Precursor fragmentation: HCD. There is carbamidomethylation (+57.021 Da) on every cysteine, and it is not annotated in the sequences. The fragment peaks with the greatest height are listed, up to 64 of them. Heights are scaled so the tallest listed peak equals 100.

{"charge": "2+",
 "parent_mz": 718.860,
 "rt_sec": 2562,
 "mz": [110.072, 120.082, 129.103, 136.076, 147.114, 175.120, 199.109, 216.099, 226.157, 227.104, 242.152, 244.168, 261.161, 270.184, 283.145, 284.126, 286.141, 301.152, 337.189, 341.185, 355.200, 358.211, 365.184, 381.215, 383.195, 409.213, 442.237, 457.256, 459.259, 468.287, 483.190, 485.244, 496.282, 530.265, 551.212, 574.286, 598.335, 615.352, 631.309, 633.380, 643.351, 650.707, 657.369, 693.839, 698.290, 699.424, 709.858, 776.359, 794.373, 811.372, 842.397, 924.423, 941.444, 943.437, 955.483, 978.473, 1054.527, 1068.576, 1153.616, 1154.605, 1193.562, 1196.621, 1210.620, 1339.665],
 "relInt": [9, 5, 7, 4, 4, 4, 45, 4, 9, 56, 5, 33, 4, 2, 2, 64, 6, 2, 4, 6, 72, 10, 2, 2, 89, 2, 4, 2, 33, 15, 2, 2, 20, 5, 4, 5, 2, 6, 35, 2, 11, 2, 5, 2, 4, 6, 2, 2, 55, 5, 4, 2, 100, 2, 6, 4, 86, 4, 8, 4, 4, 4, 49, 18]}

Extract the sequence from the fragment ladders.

The precursor sits at m/z 718.860 with charge 2+, so the neutral mass is 1435.705 Da.

Start at 19.018 (water plus a proton) and follow the y series from the C-terminus:
y1 147.114: +128.096 = K
y2 244.168: +97.054 = P
y3 358.211: +114.043 = N
y4 459.259: +101.048 = T
y5 574.286: +115.027 = D
y6 631.309: +57.023 = G
y7 794.373: +163.064 = Y
y8 941.444: +147.071 = F
y9 1054.527: +113.083 = L/I
y? 1210.620: +156.093 = perhaps R, or G + V (order unknown)
y? 1339.665: +129.045 = E
Beyond the last y ion, up to the whole peptide (MH+): 97.05 = P

Stepping through the b ions from the N-terminus, beginning from a proton (1.007):
b2 227.104: +226.097 = perhaps E + P (order unknown)
b3 284.126: +57.022 = G
b4 383.195: +99.069 = V
b5 496.282: +113.087 = L/I
b6 643.351: +147.069 = F
b? 978.473: +335.122 = an unassigned stretch
b? 1193.562: +215.089 = perhaps N + T, or Q + S (order unknown)
What is left from the last b ion to MH+ less water: 225.14 = perhaps K + P (order unknown)

Answer: the peptide is PEGVIFYGDTNPK, with calculated mass 1435.698 Da. Caveat: nothing in these steps tells L from I.

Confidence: high, 99%
Annotation:
- 147.11: y1 +K
- 244.17: y2 +P
- 358.21: y3 +N
- 459.26: y4 +T
- 574.29: y5 +D
- 631.31: y6 +G
- 794.37: y7 +Y
- 941.44: y8 +F
- 1054.53: y9 +I
- 1210.62: y11 +GV
- 1339.67: y12 +E
- 227.10: b2 +PE
- 284.13: b3 +G
- 383.20: b4 +V
- 496.28: b5 +I
- 643.35: b6 +F
- 978.47: b9 +YGD
- 1193.56: b11 +TN
- 129.10: y1-H2O
- 226.16: y2-H2O
- 341.19: y3-NH3
- 442.24: y4-NH3
- 776.36: y7-H2O
- 924.42: y8-NH3
- 365.18: b4-H2O
- 199.11: a2
- 355.20: a4
- 468.29: a5
- 615.35: a6
- 709.86: p-H2O++
- 216.10: int TN
- 261.16: int IF
- 270.18: int GVI
- 286.14: int EGV
- 483.19: int FYGD
- 120.08: imm F
- 136.08: imm Y